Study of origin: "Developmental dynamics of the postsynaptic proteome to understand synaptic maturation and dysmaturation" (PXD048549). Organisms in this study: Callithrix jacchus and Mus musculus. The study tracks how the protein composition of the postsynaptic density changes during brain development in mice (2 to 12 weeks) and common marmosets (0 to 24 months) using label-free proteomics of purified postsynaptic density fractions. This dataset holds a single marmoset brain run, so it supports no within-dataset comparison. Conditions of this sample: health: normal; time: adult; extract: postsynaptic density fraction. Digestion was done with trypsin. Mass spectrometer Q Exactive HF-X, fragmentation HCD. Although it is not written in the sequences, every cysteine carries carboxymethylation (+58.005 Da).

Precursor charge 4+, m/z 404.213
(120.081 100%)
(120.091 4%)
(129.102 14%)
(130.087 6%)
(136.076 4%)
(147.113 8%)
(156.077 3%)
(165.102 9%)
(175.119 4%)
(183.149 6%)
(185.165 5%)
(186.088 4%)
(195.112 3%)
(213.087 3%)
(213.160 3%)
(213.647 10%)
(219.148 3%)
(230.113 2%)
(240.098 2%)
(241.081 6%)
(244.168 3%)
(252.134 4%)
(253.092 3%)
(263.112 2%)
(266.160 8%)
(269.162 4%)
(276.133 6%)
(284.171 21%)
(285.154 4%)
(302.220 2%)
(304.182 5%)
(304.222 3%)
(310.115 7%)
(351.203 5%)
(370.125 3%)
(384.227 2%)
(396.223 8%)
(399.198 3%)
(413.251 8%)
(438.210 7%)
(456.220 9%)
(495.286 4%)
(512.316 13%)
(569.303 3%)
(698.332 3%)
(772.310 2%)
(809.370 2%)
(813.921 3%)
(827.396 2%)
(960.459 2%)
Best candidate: KVGQVFQEELGN[+0.9840]HK
Estimated probability: 99%
Next best: none in contention
Modifications: deamidation on N12; Formula: C71H112N20O23; Cleavages seen: 8 of 13; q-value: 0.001; Taxon: Callithrix jacchus; Neutral mass: 1612.823 Da
Labelled peaks:
mz,ion
120.08,immonium F
129.10,y1-H2O
130.09,y1-NH3
147.11,y1
186.09,GQ internal
253.09,N[+0.9840]H internal
266.16,y2-H2O
276.13,FQ internal
284.17,y2
285.15,y5^2
310.12,GN[+0.9840]H internal
396.22,b4-NH3
399.20,y3
413.25,b4
438.21,y4-H2O
456.22,y4
512.32,b5
569.30,y5
827.40,y7